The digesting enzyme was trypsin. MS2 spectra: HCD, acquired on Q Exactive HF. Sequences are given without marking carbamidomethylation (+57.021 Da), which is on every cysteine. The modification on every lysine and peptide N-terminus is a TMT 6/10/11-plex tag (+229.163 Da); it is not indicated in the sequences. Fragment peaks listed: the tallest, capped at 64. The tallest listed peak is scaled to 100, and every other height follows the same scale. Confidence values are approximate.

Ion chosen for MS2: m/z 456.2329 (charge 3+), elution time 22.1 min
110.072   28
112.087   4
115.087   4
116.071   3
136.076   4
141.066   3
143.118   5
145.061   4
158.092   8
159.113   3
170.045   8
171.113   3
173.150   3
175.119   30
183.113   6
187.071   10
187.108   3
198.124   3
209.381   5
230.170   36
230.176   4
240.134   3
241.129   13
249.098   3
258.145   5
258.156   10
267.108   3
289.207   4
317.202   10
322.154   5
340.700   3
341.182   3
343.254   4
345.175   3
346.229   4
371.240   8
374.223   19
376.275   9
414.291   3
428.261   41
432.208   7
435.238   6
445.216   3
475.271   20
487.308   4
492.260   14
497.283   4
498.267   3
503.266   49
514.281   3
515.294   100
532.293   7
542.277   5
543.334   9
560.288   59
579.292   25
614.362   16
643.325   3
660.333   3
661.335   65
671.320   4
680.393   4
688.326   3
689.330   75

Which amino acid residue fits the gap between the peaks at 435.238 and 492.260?
That is a gap of 57.022, so it matches glycine (G) (residue mass 57.021).

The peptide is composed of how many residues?
Residue count: 11.

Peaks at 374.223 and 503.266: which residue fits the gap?
The step is 129.043; glutamate (E) has residue mass 129.043 and matches it.

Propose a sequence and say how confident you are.
* SGEGEVSGLM(+15.99)R (0.99)

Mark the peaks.
175.119: y1, 322.154: y2, 435.238: y3, 492.260: y4, 579.292: y5, 317.202: b1, 374.223: b2, 503.266: b3, 560.288: b4, 689.330: b5, 158.092: y1-NH3, 258.156: y2-CH4SO, 371.240: y3-CH4SO, 428.261: y4-CH4SO, 515.294: y5-CH4SO, 614.362: y6-CH4SO, 661.335: y6-NH3, 542.277: b4-H2O, 671.320: b5-H2O, 289.207: a1, 346.229: a2, 475.271: a3, 532.293: a4, 143.118: internal GL-CO, 145.061: internal SG, 159.113: internal VS-CO, 171.113: internal GL, 187.071: internal GE, 187.108: internal VS, 240.134: internal SGL-H2O, 258.145: internal SGL, 112.087: immonium R-NH3, 230.170: whole tag

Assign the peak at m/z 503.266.
At m/z 503.266: b3, corresponding to the first 3 residues (SGE), charge 1+.

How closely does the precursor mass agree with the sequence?
The calculated m/z equals 456.2326; accordingly, the error equals +0.5 ppm.

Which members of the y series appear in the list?
y1, y2, y3, y4 and y5.